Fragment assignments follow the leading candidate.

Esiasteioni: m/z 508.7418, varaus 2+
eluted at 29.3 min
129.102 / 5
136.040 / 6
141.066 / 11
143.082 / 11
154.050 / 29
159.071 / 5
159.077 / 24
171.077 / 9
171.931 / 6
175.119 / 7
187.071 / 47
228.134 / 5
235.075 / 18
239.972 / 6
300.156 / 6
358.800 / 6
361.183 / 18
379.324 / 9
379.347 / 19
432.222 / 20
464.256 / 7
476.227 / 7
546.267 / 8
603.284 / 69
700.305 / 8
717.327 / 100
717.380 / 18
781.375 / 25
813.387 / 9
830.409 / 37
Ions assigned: 717.327 [y7], 603.284 [y6], 187.071 [b2], 830.409 [y8], 159.077 [a2], 432.222 [y4], 361.183 [y3], 813.387 [y8-17], 546.267 [y5], 700.305 [y7-17], 175.119 [y1], 300.156 [b3], 228.134 [internal LN]
Proposed peptides: {"GELNGNAGER": "99%"}
Modifications: none | Formula: C39H65N15O17 | Calculated monoisotopic mass: 1015.4683 Da | Error: +0.7 ppm | Explained intensity: 65% | Cleavages seen: 7 of 9 | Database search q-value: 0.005 | Taxon: Homo sapiens | Termini: one end was not made by the enzyme | Order not fixed by the main ion series: G1-E2, G8-E9

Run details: Species of origin: Homo sapiens. Digestion enzyme: trypsin. For these spectra the fragmentation method was HCD.